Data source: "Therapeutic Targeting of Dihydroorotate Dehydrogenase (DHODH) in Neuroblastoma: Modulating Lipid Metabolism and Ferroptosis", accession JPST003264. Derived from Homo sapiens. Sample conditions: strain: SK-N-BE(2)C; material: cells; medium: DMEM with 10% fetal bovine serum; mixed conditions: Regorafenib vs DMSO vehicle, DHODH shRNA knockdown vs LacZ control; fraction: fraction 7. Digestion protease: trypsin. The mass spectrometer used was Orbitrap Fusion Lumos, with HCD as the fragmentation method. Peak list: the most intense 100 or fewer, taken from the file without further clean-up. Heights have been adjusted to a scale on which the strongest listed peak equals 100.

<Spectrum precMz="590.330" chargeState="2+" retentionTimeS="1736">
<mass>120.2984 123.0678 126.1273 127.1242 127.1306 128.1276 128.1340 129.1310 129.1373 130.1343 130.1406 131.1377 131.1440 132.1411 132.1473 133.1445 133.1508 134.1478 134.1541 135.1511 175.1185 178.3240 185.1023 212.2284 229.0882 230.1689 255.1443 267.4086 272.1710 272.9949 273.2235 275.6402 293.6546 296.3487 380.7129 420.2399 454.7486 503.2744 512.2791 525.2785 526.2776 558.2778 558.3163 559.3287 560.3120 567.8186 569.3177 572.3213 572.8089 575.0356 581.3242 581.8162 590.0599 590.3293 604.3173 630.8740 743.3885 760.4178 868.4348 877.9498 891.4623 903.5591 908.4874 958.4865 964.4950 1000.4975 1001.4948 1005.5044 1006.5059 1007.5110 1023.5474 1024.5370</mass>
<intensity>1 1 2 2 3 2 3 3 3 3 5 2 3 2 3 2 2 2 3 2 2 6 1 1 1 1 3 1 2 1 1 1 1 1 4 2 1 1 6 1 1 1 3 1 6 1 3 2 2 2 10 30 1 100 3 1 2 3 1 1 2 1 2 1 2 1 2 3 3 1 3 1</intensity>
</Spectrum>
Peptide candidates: {"(tmtpro)-DRGFGAPR": 0.80}
Fragment annotation: 175.1185 -> y(1) +R, 272.1710 -> y(2) +P, 604.3173 -> y(6), 760.4178 -> y(7) +R, 380.7129 -> y(7)^2+, 420.2399 -> b(1) +(tmtpro)-D, 908.4874 -> b(6), 454.7486 -> b(6)^2+, 503.2744 -> b(7)^2+ +P, 255.1443 -> y(2)-NH3, 743.3885 -> y(7)-NH3, 891.4623 -> b(6)-NH3, 581.3242 -> prec-H2O^2+, 581.8162 -> prec-NH3^2+, 590.3293 -> prec^2+, 126.1273 -> reporter, 127.1242 -> reporter, 127.1306 -> reporter, 128.1276 -> reporter, 128.1340 -> reporter, 129.1310 -> reporter, 129.1373 -> reporter, 130.1343 -> reporter, 130.1406 -> reporter, 131.1377 -> reporter, 131.1440 -> reporter, 132.1411 -> reporter, 132.1473 -> reporter, 133.1445 -> reporter, 133.1508 -> reporter, 134.1478 -> reporter, 134.1541 -> reporter, 135.1511 -> reporter